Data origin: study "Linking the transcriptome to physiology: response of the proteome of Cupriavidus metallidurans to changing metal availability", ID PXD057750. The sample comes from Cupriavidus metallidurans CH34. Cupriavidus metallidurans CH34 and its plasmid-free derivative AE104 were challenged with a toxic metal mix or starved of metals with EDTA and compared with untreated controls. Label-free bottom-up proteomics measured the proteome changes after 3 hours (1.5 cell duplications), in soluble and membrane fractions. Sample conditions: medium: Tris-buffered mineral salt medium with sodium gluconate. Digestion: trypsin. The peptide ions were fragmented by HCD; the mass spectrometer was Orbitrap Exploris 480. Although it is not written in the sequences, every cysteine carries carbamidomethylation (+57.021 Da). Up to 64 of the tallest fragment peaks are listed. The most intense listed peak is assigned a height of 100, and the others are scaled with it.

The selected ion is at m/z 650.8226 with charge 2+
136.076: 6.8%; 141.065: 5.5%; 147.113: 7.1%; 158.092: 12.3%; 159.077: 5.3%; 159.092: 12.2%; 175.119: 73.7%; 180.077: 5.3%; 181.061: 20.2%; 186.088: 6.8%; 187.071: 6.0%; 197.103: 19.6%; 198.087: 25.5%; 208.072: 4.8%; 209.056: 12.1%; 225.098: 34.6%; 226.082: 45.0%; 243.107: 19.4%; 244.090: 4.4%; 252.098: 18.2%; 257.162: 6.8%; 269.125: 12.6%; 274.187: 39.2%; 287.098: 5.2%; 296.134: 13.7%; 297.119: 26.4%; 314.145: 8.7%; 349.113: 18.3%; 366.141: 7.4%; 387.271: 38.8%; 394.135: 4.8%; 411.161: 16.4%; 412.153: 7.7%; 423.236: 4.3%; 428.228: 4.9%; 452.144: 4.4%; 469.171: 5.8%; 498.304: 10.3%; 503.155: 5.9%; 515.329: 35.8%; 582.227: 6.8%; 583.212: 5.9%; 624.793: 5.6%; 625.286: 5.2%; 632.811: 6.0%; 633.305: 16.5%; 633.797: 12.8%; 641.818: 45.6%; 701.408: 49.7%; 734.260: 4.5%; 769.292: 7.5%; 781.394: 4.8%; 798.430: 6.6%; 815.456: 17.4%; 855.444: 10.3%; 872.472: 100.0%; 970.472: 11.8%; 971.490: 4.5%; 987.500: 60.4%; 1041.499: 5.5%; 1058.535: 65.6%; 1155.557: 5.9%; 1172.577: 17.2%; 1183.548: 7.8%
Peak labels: y1-NH3+ (158.092), int. AD-CO (159.077), imm W (159.092), y1+ (175.119), int. NA (186.088), int. AD (187.071), b2-H2O+ (225.098), b2-NH3+ (226.082), b2+ (243.107), int. ADG (244.090), y2-NH3+ (257.162), y2+ (274.187), int. DGN (287.098), b3-H2O+ (296.134), b3-NH3+ (297.119), b3+ (314.145), y3+ (387.271), b4-H2O+ (411.161), y7-NH3++ (428.228), b5-NH3+ (469.171), y4-NH3+ (498.304), y4+ (515.329), b6-H2O+ (582.227), b6-NH3+ (583.212), precursor-H2O++ (641.818), y5+ (701.408), b7-NH3+ (769.292), y6-NH3+ (798.430), y6+ (815.456), y7-NH3+ (855.444), y7+ (872.472), y8-NH3+ (970.472), y8+ (987.500), y9+ (1058.535), y10-NH3+ (1155.557), y10+ (1172.577)
Ranked matches: {"QNADGNWQIVR": "99%"}
Mods: none
Chemical formula: C55H85N19O18
Theoretical neutral mass: 1299.6320 Da
Precursor error: -1.0 ppm
Share of listed intensity explained: 76%
Backbone bonds with an ion: 10 of 10
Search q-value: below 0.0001
Protein match: Pyridoxine/pyridoxamine 5'-phosphate oxidase (pdxH, Q1LK07)
Residues: 199-209
Taxon: Cupriavidus metallidurans
Precursor neutral mass: 1299.631 Da
Stretches of unproven order: none